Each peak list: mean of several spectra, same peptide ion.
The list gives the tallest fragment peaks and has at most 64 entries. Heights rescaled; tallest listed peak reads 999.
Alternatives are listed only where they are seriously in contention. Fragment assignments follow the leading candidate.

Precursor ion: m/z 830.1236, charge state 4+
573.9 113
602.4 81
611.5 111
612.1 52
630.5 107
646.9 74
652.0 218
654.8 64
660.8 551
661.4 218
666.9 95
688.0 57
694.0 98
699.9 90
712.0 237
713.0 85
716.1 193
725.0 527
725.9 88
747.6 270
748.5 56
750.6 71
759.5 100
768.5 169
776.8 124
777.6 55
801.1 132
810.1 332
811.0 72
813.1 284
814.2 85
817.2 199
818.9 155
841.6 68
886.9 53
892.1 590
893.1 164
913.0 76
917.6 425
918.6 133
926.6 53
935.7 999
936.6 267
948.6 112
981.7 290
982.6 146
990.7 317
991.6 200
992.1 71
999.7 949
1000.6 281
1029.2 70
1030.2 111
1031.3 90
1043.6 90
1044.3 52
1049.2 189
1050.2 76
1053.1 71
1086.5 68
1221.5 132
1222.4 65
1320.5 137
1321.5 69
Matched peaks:
990.7  y8
573.9  y9²⁺
630.5  y10²⁺
712.0  y11²⁺
747.6  y12²⁺
813.1  y13²⁺
841.6  y14²⁺
892.1  y15²⁺
935.7  y16²⁺
999.7  y17²⁺
666.9  y17³⁺
1049.2  y18²⁺
699.9  y18³⁺
886.9  y23³⁺
1221.5  b11
611.5  b11²⁺
725.0  b13²⁺
768.5  b14²⁺
818.9  b15²⁺
913.0  b17²⁺
1030.2  b19²⁺
1086.5  b20²⁺
926.6  y16-H2O²⁺
759.5  b14-H2O²⁺
810.1  b15-H2O²⁺
948.6  b18²⁺ or b8
991.6  y8 isotope
1222.4  b11 isotope
Best candidate: SKDLTDC[Carbamidomethyl]QDSAVQSTGMAYIRPC[Carbamidomethyl]PTC[Carbamidomethyl]PMK
Assignment confidence: 0.99
Other contenders: none
Bond coverage: 12 of 28 | Order taken from the database: S1-D6, C7-A11, P22-K29

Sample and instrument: Sample species: Gallus gallus. Fragmentation mode: CID. Fragment masses are of low resolution, good to about 0.5 m/z.